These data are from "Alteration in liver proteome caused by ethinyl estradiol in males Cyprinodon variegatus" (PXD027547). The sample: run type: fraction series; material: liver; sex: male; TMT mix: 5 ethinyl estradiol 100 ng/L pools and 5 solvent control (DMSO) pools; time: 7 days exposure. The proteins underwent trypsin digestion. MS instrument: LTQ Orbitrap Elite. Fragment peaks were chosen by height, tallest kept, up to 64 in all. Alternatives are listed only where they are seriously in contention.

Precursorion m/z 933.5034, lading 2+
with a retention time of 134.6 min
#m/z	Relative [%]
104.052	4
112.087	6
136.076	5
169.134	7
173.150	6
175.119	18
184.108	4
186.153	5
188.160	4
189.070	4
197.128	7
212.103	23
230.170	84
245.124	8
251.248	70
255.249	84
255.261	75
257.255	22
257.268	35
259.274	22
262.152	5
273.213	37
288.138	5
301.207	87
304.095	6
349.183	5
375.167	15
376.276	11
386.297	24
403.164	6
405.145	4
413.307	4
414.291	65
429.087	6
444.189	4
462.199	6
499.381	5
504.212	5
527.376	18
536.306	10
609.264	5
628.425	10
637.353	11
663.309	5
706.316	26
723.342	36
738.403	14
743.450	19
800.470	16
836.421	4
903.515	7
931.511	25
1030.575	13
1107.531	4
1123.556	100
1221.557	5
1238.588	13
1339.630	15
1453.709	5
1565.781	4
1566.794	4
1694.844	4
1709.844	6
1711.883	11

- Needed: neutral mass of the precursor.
  1864.992 Da [(m/z − 1.00728) × 2].

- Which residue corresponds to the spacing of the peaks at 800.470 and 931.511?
  Delta = 131.041; match: methionine (M) (residue mass 131.040).

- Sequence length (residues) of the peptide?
  15 residues in total.

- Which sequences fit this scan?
  (+229.16)-AIITN(+0.98)GMVIPNYSSR
Posterior probability: 99%

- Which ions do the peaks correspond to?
  104.052 is Imm-M; 112.087 is Imm-R-17; 136.076 is Imm-Y; 175.119 is y1; 184.108 is int PN-28; 189.070 is int GM; 212.103 is int PN; 230.170 is tag ion; 245.124 is y2-17; 262.152 is y2; 273.213 is a1; 288.138 is int GMV; 301.207 is b1; 304.095 is int N(+0.98)GM; 349.183 is y3; 375.167 is int PNY; 386.297 is a2; 403.164 is int N(+0.98)GMV; 405.145 is int TN(+0.98)GM; 414.291 is b2; 462.199 is int PNYS; 499.381 is a3; 527.376 is b3; 609.264 is y5-17; 628.425 is b4; 706.316 is y6-17; 723.342 is y6; 743.450 is b5; 800.470 is b6; 836.421 is y7; 903.515 is a7; 931.511 is b7; 1030.575 is b8; 1123.556 is y10; 1221.557 is y11-17; 1238.588 is y11; 1339.630 is y12